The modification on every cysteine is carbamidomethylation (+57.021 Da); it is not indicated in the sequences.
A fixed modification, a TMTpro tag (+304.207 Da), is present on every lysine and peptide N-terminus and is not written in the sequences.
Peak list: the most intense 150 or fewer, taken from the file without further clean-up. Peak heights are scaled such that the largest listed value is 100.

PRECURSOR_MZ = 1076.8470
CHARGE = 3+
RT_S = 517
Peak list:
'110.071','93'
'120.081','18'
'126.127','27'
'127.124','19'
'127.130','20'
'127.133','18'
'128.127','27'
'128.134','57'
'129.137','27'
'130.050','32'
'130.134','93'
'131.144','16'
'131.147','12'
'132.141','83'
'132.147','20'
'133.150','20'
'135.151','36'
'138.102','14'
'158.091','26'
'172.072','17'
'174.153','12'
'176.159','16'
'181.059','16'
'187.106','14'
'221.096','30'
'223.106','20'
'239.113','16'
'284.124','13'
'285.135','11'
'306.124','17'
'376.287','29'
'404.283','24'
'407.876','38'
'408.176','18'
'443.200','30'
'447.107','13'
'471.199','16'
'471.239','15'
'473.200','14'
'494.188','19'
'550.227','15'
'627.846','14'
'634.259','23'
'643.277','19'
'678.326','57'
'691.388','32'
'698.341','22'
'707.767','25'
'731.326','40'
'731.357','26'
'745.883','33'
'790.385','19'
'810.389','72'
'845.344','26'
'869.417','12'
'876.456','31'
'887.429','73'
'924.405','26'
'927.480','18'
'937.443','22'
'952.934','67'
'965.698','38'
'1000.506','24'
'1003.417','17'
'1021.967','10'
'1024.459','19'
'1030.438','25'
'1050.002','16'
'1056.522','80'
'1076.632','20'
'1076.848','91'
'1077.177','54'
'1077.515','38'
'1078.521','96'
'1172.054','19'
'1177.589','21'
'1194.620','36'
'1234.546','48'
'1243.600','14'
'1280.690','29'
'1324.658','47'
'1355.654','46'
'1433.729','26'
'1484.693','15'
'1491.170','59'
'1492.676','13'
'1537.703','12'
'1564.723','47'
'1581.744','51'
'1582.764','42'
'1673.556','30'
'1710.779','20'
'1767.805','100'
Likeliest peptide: VELDDSDVFHGEPEPEELPGGTGSQQR (almost certain)
Modified residues: only the fixed ones
Molecular formula: C131[13C]7H211N35[15N]2O52
Mass error: +0.4 ppm
Bond coverage: 14 of 26
From protein: Rho guanine nucleotide exchange factor 11 (ARHGEF11, O15085)
Residues: 1112-1138
Organism: Homo sapiens
Precursor neutral mass: 3227.519 Da
Peak assignments: 110.07 imm(H); 120.08 imm(F); 126.13 tag reporter; 127.12 tag reporter; 127.13 tag reporter; 127.13 tag reporter; 128.13 tag reporter; 128.13 tag reporter; 129.14 tag reporter; 130.13 tag reporter; 131.14 tag reporter; 131.15 tag reporter; 132.14 tag reporter; 132.15 tag reporter; 133.15 tag reporter; 135.15 tag reporter; 158.09 y1-NH3; 284.12 internal GEP; 285.14 internal FH; 376.29 a1; 404.28 b1; 471.20 internal FHGE; 678.33 y13++; 731.36 b10++; 790.39 y8; 869.42 y9-H2O; 876.46 b5; 887.43 y9; 937.44 b14++; 952.93 y18++; 1000.51 y10; 1076.85 precursor+++; 1077.18 precursor+++ isotope; 1077.52 precursor+++ 2nd isotope; 1078.52 b7; 1177.59 b8; 1234.55 y23++; 1324.66 b9; 1355.65 y13; 1484.69 y14; 1564.72 y15-NH3; 1581.74 y15; 1710.78 y16; 1767.81 y17

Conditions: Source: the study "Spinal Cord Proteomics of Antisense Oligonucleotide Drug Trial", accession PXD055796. Taxon: Homo sapiens. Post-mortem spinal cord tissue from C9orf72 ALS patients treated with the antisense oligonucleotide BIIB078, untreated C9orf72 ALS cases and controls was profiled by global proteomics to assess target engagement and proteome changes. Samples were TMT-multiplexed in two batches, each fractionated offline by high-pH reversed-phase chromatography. Experimental condition: run type: fraction series; material: spinal cord tissue; extract: high-pH reversed-phase peptide fraction; fraction: 25. Protein digestion was performed with trypsin. Measured on Orbitrap Astral (HCD).